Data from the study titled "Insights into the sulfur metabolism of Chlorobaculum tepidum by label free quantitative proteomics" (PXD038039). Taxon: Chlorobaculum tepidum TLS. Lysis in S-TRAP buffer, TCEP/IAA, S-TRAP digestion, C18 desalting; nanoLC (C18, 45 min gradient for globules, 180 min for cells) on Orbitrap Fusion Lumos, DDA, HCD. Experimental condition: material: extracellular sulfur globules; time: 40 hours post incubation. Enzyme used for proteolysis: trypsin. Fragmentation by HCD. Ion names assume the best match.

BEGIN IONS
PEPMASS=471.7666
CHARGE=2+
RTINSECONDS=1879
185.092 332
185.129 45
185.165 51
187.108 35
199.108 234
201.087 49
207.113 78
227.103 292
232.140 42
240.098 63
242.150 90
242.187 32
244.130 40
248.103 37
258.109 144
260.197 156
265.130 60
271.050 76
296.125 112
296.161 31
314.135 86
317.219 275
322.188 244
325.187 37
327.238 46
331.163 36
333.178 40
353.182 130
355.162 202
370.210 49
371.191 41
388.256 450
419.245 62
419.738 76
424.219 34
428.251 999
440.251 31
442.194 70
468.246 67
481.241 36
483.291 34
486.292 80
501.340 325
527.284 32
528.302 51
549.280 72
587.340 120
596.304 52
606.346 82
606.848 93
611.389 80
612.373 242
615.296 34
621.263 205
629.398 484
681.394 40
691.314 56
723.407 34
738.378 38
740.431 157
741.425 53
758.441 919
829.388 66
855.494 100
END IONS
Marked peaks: 185.092 b2+, 185.129 int(IA), 199.108 int(PE-CO), 227.103 int(PE), 240.098 int(EQ-H2O), 242.150 int(QI), 242.187 y2-H2O+, 258.109 int(EQ), 260.197 y2+, 296.125 b3-H2O+, 314.135 b3+, 317.219 y3+, 353.182 int(EQI-H2O), 355.162 int(PEQ), 370.210 int(QIAG), 371.191 int(EQI), 388.256 y4+, 419.245 y8-H2O++, 419.738 y8-NH3++, 428.251 y8++, 442.194 b4+, 468.246 int(PEQI), 501.340 y5+, 596.304 int(PEQIAG), 612.373 y6-NH3+, 629.398 y6+, 740.431 y7-H2O+, 758.441 y7+, 855.494 y8+
Best candidate: SPEQIAGLK
Probability: 0.99
Runners-up: none in contention
Mods: none
Calculated monoisotopic mass: 941.5182 Da
Precursor mass error: +0.5 ppm
Share of listed intensity explained: 74%
Cleavages seen: 7 of 8
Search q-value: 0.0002
Protein: Chlorophyllide reductase, BchX subunit (bchX, Q8KCJ6)
Protein positions: 351-359
Organism: Chlorobaculum tepidum